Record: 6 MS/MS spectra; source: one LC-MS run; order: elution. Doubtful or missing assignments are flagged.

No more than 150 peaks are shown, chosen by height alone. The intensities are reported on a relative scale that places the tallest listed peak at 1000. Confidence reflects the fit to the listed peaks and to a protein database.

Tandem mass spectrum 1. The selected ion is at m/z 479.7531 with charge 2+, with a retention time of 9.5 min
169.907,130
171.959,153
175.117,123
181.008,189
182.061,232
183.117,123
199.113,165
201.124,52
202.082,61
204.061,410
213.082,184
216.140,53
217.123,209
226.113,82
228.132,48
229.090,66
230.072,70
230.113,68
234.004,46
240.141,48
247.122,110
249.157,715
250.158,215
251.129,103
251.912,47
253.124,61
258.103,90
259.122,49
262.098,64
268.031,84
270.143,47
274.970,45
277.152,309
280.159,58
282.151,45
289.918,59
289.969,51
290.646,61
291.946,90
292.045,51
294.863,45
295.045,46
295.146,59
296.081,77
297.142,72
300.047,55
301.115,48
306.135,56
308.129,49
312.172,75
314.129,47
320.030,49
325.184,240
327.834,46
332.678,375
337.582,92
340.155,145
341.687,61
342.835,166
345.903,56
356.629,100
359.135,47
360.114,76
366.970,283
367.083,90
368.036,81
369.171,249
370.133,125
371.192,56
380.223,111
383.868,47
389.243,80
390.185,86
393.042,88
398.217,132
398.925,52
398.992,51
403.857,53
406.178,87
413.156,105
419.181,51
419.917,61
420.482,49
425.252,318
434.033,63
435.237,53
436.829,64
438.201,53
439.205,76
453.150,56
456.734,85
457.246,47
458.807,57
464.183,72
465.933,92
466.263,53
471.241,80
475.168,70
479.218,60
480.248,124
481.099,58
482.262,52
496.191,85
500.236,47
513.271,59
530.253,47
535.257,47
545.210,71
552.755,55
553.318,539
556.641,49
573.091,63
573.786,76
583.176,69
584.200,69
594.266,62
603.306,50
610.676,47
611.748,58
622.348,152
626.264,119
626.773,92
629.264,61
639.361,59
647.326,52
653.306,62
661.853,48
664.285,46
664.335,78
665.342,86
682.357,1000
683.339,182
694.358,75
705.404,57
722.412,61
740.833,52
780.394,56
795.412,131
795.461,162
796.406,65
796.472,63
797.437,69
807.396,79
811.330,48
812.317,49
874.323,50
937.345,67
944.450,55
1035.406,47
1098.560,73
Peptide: YLEQLHR (0.99)
Elemental formula: C43H67N13O12
Precursor mass error: -12.1 ppm
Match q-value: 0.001
Observed mass: 957.492 Da
Fragment matches:
175.12	y1+
312.17	y2+
425.25	y3+
553.32	y4+
682.36	y5+
341.69	y5++
795.46	y6+
398.22	y6++
277.15	b2+
406.18	b3+
647.33	b5+
295.15	y2-NH3+
664.34	y5-H2O+
665.34	y5-NH3+
332.68	y5-H2O++
249.16	a2+
471.24	prec-NH3++
371.19	int(LEQ)
250.16	a2+ 13C
796.47	y6+ 13C

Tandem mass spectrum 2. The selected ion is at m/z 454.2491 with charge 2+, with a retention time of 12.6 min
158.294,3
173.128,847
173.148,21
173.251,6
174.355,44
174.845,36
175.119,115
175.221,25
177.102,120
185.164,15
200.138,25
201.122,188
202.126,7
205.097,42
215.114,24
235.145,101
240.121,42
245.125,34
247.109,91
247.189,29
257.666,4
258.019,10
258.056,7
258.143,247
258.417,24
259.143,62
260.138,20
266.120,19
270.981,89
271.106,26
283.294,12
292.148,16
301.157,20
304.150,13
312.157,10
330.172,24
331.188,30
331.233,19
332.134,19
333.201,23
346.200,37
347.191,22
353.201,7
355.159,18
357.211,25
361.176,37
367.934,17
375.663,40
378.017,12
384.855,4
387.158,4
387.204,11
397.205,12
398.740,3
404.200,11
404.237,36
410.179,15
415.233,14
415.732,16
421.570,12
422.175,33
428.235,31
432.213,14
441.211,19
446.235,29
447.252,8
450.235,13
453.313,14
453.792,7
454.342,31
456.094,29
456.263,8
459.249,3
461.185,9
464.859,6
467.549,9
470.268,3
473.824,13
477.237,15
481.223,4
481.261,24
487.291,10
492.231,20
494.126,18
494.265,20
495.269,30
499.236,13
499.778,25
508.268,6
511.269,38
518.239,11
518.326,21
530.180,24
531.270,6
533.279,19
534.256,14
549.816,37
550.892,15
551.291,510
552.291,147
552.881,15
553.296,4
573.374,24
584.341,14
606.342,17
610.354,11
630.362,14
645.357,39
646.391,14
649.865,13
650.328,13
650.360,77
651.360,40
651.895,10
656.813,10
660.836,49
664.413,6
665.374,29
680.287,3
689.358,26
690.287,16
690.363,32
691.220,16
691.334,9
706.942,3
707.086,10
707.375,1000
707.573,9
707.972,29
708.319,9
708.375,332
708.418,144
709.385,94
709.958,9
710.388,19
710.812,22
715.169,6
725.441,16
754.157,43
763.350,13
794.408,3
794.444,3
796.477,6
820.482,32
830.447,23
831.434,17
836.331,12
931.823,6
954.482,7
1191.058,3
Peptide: unknown
Observed mass: 906.484 Da

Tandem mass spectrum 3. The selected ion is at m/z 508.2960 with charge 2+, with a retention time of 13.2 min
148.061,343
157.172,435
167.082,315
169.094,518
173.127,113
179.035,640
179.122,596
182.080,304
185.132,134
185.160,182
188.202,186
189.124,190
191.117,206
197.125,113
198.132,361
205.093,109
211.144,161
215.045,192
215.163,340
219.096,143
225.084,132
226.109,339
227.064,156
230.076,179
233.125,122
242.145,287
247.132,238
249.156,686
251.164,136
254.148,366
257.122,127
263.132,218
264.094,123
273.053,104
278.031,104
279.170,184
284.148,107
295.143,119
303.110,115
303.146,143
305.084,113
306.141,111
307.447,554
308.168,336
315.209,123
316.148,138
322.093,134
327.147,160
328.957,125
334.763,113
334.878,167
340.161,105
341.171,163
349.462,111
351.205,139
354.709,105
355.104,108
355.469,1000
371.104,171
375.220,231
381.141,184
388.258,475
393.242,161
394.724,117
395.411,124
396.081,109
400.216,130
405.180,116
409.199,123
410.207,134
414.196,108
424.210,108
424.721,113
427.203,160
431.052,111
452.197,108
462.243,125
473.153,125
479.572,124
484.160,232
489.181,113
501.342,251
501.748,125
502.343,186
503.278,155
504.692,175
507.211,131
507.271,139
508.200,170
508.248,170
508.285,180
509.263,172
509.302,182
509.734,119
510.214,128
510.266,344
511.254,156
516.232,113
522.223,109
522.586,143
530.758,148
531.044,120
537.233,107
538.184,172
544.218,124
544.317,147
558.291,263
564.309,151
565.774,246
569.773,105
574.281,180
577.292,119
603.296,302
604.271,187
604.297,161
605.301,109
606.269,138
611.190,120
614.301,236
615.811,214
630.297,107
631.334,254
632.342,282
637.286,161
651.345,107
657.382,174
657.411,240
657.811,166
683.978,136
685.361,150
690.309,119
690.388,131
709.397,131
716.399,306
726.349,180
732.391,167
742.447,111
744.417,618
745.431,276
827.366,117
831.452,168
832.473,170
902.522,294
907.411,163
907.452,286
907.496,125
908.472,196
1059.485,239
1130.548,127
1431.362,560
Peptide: LASGSKVTPR (0.70)
Observed mass: 1014.577 Da
Fragment matches:
902.52	y9+
185.13	b2+
544.32	b6+
254.15	b3-H2O+

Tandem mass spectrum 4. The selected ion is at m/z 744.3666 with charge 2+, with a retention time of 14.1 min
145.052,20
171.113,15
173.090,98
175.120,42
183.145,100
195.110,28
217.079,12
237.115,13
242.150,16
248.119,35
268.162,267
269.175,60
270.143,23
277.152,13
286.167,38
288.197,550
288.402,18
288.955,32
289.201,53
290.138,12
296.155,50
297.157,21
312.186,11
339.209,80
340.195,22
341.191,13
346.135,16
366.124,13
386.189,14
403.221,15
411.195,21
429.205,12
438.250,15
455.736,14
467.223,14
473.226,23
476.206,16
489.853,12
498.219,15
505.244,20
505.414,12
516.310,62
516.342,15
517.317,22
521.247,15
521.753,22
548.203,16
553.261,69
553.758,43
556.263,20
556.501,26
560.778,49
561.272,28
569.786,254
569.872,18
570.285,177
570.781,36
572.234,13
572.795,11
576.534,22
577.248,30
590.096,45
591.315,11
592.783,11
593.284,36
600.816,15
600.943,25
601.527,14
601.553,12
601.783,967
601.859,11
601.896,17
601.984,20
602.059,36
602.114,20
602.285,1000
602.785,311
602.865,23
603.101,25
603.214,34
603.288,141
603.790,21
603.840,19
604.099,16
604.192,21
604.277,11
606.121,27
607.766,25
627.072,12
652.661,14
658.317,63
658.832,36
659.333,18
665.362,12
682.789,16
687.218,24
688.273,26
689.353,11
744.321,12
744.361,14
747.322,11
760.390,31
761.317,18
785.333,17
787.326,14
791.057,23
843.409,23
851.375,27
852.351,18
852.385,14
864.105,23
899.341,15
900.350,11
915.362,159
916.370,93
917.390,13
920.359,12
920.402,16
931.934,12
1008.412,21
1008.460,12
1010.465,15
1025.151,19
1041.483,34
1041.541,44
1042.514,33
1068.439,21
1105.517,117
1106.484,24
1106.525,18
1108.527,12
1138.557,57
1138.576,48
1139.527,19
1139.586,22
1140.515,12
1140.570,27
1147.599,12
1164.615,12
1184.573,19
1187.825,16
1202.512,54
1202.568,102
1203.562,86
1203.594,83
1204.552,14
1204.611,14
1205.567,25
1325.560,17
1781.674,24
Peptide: ATLPPTM(+15.99)EDLDIR (0.99)
Elemental formula: C63H106N16O23S
Precursor mass error: -10.1 ppm
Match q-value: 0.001
Observed mass: 1486.719 Da
Fragment matches:
175.12	y1+
288.20	y2+
403.22	y3+
516.31	y4+
760.39	y6+
1008.46	y8+
1105.52	y9+
553.26	y9++
1202.57	y10+
601.78	y10++
658.32	y11++
173.09	b2+
286.17	b3+
386.19	y3-NH3+
843.41	y7-CH4SO+
1138.56	y10-CH4SO+
1184.57	y10-H2O+
569.79	y10-CH4SO++
592.78	y10-H2O++
593.28	y10-NH3++
268.16	b3-H2O+
744.36	prec++
195.11	int(PP)
296.16	int(PPT)
312.19	int(TLP)
346.14	int(PTM(+15.99))
572.23	int(PPTM(+15.99)E)
289.20	y2+ 13C
297.16	int(PPT) 13C
517.32	y4+ 13C
553.76	y9++ 13C
570.29	y10-CH4SO++ 13C
570.78	y10-CH4SO++ 13C2
1106.53	y9+ 13C
1203.56	y10+ 13C
1204.55	y10+ 13C2

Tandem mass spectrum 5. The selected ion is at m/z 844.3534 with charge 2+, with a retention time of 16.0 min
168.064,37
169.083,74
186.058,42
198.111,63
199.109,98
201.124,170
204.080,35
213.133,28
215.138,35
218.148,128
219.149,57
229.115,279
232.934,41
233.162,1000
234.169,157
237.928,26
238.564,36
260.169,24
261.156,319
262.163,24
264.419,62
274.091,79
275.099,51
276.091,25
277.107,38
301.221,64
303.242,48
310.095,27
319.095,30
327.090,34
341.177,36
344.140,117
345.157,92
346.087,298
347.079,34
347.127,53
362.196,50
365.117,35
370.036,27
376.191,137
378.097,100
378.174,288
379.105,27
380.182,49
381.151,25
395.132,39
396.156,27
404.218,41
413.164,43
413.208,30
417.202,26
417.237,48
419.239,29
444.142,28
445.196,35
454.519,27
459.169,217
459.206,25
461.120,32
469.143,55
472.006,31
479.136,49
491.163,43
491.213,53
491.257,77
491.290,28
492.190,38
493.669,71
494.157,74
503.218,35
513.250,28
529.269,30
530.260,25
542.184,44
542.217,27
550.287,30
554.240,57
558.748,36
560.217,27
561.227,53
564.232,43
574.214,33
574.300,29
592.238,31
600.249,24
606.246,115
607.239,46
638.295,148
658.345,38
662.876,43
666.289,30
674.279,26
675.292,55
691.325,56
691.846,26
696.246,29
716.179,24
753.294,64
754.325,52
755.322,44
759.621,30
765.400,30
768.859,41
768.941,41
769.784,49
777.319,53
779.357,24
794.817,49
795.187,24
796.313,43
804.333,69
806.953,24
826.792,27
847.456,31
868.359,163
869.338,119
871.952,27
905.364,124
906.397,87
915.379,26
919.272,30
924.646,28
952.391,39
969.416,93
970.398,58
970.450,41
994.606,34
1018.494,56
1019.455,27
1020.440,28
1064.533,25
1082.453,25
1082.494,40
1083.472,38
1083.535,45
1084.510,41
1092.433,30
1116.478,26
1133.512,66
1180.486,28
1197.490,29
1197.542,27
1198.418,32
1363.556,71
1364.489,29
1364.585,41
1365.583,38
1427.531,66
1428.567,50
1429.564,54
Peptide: FLDDDLTDDM(+15.99)IC(+57.02)AK (0.99)
Elemental formula: C70H110N16O28S2
Precursor mass error: -11.5 ppm
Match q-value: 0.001
Observed mass: 1686.692 Da
Fragment matches:
218.15	y2+
378.17	y3+
491.26	y4+
638.30	y5+
868.36	y7+
969.42	y8+
1082.49	y9+
1427.53	y12+
261.16	b2+
376.19	b3+
491.21	b4+
606.25	b5+
1197.49	b10+
201.12	y2-NH3+
574.30	y5-CH4SO+
952.39	y8-NH3+
1018.49	y9-CH4SO+
1133.51	y10-CH4SO+
1180.49	y10-NH3+
1363.56	y12-CH4SO+
233.16	a2+
344.14	int(LDD)
345.16	int(IC(+57.02)A)
346.09	int(DDD)
378.10	int(DDM(+15.99))
445.20	int(DDLT)
459.17	int(LDDD)
479.14	int(TDDM(+15.99))
492.19	int(M(+15.99)IC(+57.02)A)
234.17	a2+ 13C
262.16	b2+ 13C
379.11	int(DDM(+15.99)) 13C

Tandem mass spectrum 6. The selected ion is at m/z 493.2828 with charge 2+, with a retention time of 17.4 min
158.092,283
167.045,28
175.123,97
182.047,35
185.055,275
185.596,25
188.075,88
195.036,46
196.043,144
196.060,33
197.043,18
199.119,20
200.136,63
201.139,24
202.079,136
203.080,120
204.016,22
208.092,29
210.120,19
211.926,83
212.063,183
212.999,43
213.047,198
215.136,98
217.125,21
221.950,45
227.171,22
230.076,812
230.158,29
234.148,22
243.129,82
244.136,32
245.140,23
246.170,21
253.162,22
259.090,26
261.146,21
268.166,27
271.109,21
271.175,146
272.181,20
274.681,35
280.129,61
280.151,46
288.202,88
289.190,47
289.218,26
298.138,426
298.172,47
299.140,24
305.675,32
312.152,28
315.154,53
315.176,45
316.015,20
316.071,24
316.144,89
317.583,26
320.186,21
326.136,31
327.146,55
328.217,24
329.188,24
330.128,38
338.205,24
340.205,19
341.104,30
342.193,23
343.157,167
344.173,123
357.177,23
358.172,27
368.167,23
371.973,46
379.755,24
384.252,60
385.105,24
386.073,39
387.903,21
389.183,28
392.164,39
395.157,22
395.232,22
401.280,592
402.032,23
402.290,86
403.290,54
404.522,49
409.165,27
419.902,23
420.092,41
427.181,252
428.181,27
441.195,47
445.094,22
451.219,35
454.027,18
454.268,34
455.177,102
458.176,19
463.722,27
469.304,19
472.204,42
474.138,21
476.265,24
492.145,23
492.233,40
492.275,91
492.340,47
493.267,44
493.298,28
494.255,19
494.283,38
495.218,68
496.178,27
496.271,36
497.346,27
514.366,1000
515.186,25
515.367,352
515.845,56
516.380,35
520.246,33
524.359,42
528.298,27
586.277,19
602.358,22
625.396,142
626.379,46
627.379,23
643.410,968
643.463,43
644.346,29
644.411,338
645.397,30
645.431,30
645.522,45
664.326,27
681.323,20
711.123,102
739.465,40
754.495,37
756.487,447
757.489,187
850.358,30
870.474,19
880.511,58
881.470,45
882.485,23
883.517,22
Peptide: DNLEIILR (0.99)
Elemental formula: C43H76N12O14
Precursor mass error: -9.5 ppm
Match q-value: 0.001
Observed mass: 984.551 Da
Fragment matches:
175.12	y1+
288.20	y2+
401.28	y3+
514.37	y4+
643.41	y5+
756.49	y6+
230.08	b2+
343.16	b3+
472.20	b4+
158.09	y1-NH3+
271.18	y2-NH3+
384.25	y3-NH3+
497.35	y4-NH3+
625.40	y5-H2O+
626.38	y5-NH3+
739.47	y6-NH3+
212.06	b2-H2O+
213.05	b2-NH3+
326.14	b3-NH3+
455.18	b4-NH3+
681.32	b6-NH3+
202.08	a2+
315.18	a3+
215.14	int(LE-CO)
227.17	int(II)
243.13	int(LE)
357.18	int(NLE)
469.30	int(LEII)
244.14	int(LE) 13C
272.18	y2-NH3+ 13C
402.29	y3+ 13C
515.37	y4+ 13C
516.38	y4+ 13C2
627.38	y5-NH3+ 13C
644.41	y5+ 13C
757.49	y6+ 13C

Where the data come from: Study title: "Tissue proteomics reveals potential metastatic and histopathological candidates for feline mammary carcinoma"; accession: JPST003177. The study profiles the tissue proteome of feline mammary carcinoma to find candidate markers of metastasis and of histological grade and type. Tumour tissues from cats with metastatic and non-metastatic carcinoma, of various grades and types, were analysed by shotgun LC-MS/MS, with control tissues for comparison. Most samples were injected several times. Tissue protein extraction and digestion, shotgun LC-MS/MS proteomics. The proteins had been digested by trypsin.